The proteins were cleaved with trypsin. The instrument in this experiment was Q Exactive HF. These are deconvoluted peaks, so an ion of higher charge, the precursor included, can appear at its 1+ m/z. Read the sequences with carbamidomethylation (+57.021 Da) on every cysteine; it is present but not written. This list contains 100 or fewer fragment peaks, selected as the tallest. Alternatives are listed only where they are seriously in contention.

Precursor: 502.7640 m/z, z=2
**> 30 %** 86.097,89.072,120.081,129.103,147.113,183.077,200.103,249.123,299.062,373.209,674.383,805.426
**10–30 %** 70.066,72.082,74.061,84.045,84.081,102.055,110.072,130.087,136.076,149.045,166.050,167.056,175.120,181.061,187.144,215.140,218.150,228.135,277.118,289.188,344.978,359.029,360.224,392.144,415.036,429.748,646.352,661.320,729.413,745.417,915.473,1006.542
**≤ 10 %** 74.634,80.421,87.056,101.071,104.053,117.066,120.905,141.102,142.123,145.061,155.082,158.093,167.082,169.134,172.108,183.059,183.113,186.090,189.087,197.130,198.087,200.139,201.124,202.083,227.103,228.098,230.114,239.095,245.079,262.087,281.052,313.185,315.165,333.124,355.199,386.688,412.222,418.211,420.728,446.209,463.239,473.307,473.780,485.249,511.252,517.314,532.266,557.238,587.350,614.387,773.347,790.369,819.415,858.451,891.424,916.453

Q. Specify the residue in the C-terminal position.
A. The residue is lysine (K).

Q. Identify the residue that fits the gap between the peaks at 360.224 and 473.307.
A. The residue mass of leucine or isoleucine (L/I) is 113.084, which matches the gap of 113.083.

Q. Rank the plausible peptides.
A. AQMSNIAAAK - 99%

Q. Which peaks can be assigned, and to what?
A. 84.045 [immonium Q-NH3], 84.081 [immonium K-NH3], 86.097 [immonium L/I], 87.056 [immonium N], 101.071 [immonium Q], 104.053 [immonium M], 129.103 [y1-H2O], 130.087 [y1-NH3], 147.113 [y1], 172.108 [a2], 183.077 [b2-NH3], 200.103 [b2], 200.139 [y2-H2O], 201.124 [y2-NH3], 218.150 [y2], 289.188 [y3], 315.165 [int SNI], 333.124 [int MSN], 360.224 [y4], 446.209 [int MSNI], 473.307 [y5], 587.350 [y6], 674.383 [y7], 805.426 [y8], 915.473 [y9-H2O], 916.453 [y9-NH3]